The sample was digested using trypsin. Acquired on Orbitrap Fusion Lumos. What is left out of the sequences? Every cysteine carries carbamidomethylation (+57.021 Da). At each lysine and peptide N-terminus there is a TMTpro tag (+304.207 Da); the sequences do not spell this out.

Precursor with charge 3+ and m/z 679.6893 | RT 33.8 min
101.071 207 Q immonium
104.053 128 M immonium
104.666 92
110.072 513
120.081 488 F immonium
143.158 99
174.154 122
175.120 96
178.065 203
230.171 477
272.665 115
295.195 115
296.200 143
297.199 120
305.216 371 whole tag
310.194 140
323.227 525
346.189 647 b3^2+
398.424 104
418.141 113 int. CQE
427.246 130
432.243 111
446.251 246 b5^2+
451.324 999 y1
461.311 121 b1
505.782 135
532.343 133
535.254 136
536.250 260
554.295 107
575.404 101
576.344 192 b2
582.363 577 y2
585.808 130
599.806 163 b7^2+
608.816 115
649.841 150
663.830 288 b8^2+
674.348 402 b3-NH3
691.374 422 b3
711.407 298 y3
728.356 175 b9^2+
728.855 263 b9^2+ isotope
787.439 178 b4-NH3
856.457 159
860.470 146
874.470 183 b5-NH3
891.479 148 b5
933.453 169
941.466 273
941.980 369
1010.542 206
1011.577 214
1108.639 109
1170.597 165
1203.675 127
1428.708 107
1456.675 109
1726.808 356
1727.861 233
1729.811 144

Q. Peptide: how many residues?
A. The peptide has 11 residues.

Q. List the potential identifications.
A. RDDLSFCQEMK
Probability: 99%

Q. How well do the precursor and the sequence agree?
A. The calculated m/z is 679.6845, so the error is +7.1 ppm.

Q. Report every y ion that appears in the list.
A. y1, y2 and y3.